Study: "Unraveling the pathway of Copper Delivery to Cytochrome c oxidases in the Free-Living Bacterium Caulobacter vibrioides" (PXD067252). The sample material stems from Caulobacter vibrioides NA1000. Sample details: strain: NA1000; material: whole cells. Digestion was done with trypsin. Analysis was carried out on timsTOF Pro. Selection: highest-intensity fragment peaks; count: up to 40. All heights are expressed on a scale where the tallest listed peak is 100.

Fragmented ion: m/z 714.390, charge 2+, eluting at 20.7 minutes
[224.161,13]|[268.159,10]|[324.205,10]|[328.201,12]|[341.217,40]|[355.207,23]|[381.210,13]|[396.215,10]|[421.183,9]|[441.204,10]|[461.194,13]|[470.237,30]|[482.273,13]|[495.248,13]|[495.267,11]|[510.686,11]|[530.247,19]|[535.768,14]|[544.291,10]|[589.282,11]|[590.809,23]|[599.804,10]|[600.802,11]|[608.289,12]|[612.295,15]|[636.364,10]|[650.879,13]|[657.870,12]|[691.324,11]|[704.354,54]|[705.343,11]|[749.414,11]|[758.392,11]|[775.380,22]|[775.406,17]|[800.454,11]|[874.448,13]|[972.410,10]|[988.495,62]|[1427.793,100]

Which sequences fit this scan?
LVQVNVAPHDAHK, probability 0.99

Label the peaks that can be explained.
988.50 (y9), 704.35 (y6), 341.22 (b3), 470.24 (y4), 355.21 (y3), 775.38 (y7), 535.77 (y10-NH3²⁺), 874.45 (y8), 589.28 (y5-H2O), 636.36 (b6-NH3), 544.29 (y10²⁺), 599.80 (y11-NH3²⁺), 421.18 (int APHD)

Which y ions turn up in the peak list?
y3, y4, y6, y7, y8, y9 and y10.

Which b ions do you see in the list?
b3.